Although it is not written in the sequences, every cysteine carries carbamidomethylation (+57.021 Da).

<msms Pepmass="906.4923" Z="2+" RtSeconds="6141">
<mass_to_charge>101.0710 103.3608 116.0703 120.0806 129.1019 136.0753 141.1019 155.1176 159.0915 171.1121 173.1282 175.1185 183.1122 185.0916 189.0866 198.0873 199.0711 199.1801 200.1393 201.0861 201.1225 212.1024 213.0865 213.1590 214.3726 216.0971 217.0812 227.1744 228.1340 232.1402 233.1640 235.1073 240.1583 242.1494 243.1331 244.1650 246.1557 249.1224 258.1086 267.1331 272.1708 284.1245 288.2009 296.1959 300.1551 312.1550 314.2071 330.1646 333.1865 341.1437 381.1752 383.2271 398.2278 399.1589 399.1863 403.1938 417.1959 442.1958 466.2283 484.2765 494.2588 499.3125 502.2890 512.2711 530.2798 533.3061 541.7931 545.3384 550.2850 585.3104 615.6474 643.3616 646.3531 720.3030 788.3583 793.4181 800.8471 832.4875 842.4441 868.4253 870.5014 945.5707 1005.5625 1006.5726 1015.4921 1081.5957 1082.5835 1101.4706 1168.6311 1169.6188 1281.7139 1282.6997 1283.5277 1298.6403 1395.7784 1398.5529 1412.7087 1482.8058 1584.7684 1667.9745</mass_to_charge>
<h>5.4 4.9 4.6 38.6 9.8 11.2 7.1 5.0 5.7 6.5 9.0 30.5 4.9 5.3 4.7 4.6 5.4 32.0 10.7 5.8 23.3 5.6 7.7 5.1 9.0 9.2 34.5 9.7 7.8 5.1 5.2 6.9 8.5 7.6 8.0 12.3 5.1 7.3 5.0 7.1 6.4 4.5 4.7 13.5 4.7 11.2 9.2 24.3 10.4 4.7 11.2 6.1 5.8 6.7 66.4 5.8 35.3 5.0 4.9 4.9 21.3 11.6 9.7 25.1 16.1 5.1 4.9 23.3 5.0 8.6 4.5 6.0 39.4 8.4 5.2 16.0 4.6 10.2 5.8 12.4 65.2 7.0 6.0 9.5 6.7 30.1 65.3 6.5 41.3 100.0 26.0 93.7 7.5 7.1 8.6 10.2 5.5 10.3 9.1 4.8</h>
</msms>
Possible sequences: {"SELSIISPN[Deamidated]PLDVISAR": "very strong, 98%"}
PTMs: deamidation on N9
Formula: C79H134N20O28
Calculated mass: 1810.9676 Da
Error: +1.3 ppm
Bonds covered: 11 of 16
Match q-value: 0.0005
Peak annotations: y1 (175.1185) | y2 (246.1557) | y3 (333.1865) | y5 (545.3384) | y8 (870.5014) | y10 (1082.5835) | y10(2+) (541.7931) | y11 (1169.6188) | y11(2+) (585.3104) | y12 (1282.6997) | y13 (1395.7784) | y14 (1482.8058) | b2 (217.0812) | b3 (330.1646) | b4 (417.1959) | b5 (530.2798) | b6 (643.3616) | b2-18 (199.0711) | b3-18 (312.1550) | b4-18 (399.1863) | b5-18 (512.2711) | a2 (189.0866) | a5 (502.2890) | internal LS-28 (173.1282) | internal LS-18 (183.1122) | internal SP (185.0916) | internal II-28 (199.1801) | internal LS (201.1225) | internal PN[Deamidated] (213.0865) | internal VI (213.1590) | internal II (227.1744) | internal EL (243.1331) | internal LSI-18 (296.1959) | internal LSI (314.2071)

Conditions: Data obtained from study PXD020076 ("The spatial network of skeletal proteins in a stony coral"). The sample analysed here came from Stylophora pistillata. The study maps spatial protein–protein interactions among the organic matrix proteins embedded in the skeleton of the stony coral Stylophora pistillata. Cleaned, powdered skeleton was chemically cross-linked with BS3, then decalcified in EDTA, giving EDTA-soluble and EDTA-insoluble protein fractions. Cross-linked peptides were identified by tandem mass spectrometry to build interaction networks. Recorded for this sample: material: skeleton (cleaned skeletal powder); treatment: BS3 cross-linking; extract: EDTA-insoluble skeletal organic matrix. The proteins had been digested by trypsin. Analysis was carried out on Q Exactive HF.